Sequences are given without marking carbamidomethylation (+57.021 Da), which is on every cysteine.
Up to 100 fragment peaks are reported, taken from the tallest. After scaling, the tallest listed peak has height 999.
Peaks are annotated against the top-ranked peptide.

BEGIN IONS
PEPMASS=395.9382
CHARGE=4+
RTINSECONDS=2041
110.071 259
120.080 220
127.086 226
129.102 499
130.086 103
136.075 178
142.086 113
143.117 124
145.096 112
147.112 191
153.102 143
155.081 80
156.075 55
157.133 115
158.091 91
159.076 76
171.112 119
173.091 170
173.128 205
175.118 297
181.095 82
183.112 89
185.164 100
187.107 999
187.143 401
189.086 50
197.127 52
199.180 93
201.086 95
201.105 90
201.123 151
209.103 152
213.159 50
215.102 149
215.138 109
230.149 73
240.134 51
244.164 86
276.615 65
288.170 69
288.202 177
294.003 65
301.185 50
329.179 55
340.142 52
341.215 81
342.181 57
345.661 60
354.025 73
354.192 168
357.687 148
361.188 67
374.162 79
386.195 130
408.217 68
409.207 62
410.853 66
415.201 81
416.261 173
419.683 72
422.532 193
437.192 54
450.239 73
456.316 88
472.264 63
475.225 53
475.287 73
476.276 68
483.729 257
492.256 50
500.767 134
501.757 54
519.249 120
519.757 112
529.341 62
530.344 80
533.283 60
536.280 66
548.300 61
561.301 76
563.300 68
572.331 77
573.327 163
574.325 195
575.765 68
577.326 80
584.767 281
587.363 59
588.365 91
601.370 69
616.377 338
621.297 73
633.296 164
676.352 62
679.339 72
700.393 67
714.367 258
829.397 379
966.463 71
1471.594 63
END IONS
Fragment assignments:
ion	m/z
a2	187.11
y1-H2O	129.10
y7	829.40
y10^2	584.77
Imm-H	110.07
y6	714.37
y8^2	483.73
y11^3	422.53
y1	147.11
y11^2	633.30
b2	215.10
y6^2	357.69
y9^2	519.25
y3^2	171.11
y1-NH3	130.09
y2	244.16
y3	341.22
y7^2	415.20
y8	966.46
y5^2	329.18
PMAH internal	437.19
MAH internal	340.14
Call: DVTPMAHN[Deamidated]GCRPPK
Probability: 0.99
Lower-ranked matches: none found
Modified residues: deamidation on N8; Theoretical neutral mass: 1579.7235 Da; Error: +0.1 ppm; Explained intensity: 36%; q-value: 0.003; Measured neutral mass: 1579.724 Da

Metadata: Sample conditions: organism: bacterioplankton community (unclassified bacteria); material: seawater, 0.2-3 µm filter fraction (free-living bacteria); setting: coastal North Sea, 1 m depth, spring phytoplankton bloom; time: sampling day 7; time of day: 9 pm (late); fraction: gel slice 19. Protease for the digest: trypsin. Setup: Q Exactive, HCD.